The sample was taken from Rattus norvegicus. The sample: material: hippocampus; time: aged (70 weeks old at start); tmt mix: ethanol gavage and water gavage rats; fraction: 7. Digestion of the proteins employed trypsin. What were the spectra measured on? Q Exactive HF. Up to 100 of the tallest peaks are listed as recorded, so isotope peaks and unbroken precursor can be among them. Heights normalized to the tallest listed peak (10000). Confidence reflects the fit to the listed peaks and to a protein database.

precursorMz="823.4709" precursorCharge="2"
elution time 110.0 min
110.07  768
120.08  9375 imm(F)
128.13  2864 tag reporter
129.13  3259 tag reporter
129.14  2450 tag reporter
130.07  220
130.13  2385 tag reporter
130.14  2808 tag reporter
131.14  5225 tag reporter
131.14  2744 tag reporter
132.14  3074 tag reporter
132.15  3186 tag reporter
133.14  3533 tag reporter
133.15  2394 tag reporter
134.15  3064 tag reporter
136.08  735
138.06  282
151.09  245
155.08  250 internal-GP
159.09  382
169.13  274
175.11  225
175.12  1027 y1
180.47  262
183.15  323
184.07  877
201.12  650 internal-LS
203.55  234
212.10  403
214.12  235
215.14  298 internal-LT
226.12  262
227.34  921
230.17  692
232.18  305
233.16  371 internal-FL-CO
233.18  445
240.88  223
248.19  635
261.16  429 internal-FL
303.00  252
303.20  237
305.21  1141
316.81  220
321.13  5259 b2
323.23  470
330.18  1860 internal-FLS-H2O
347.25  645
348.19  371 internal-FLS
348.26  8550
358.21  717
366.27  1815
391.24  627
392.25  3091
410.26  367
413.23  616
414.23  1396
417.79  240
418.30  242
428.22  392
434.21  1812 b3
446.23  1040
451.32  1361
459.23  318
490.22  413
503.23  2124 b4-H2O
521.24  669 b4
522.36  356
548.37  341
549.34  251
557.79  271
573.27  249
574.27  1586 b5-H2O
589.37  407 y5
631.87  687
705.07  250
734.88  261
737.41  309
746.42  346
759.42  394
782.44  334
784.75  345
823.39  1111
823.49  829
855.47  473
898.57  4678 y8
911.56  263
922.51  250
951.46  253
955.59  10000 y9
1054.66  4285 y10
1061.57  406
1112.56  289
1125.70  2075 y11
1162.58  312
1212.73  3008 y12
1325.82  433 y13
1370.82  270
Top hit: [Acetyl]-MFLSAVGPVLTSLLR
Match probability: 99%
Modifications: acetylation on the N-terminus | Elemental formula: C76H128N18O20S | Theoretical neutral mass: 1644.9273 Da | Error: -0.0 ppm | Cleavages seen: 8 of 14 | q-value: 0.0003 | Source protein: 4-trimethylaminobutyraldehyde dehydrogenase (Aldh9a1, A0A0G2JSI1) | Position in protein: 1-15